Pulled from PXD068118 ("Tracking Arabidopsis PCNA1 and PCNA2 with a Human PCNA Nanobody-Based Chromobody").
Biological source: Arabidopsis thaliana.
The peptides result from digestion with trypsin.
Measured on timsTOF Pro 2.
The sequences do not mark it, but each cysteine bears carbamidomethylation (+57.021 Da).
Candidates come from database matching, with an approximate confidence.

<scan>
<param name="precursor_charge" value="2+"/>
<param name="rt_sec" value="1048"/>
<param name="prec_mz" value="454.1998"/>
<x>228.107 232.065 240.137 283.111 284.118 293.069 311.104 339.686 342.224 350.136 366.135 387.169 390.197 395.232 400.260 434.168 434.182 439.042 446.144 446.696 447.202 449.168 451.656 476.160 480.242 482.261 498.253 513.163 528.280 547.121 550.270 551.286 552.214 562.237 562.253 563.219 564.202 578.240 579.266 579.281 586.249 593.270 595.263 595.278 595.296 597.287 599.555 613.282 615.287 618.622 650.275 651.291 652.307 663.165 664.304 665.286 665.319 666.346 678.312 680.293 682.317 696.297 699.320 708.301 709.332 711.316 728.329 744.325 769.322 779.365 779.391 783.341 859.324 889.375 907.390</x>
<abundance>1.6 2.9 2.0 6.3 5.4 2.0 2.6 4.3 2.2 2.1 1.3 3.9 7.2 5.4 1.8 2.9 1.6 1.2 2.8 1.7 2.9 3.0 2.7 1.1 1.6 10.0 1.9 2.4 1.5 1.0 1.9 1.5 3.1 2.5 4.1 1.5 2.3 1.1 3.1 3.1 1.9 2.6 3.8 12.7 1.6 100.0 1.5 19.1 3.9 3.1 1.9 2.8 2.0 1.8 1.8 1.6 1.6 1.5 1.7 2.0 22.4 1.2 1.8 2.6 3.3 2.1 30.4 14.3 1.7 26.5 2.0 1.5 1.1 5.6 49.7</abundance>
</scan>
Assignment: YM[Oxidation]N[Deamidated]SFTK - 90%
PTMs: oxidation on M2 and deamidation on N3 | Chemical formula: C40H58N8O14S | Precursor error: +6.3 ppm | Intensity explained: 44% | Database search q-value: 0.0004 | Residues the ladder does not order: F5-K7
Interpreted peaks: a2 = 283.111 | b2 = 311.104 | int. N[Deamidated]SF = 350.136 | y3 = 395.232 | b4-CH4SO = 449.168 | y4 = 482.261 | b4 = 513.163 | y5-H2O = 579.281 | y5 = 597.287 | y6 = 744.325 | p = 907.390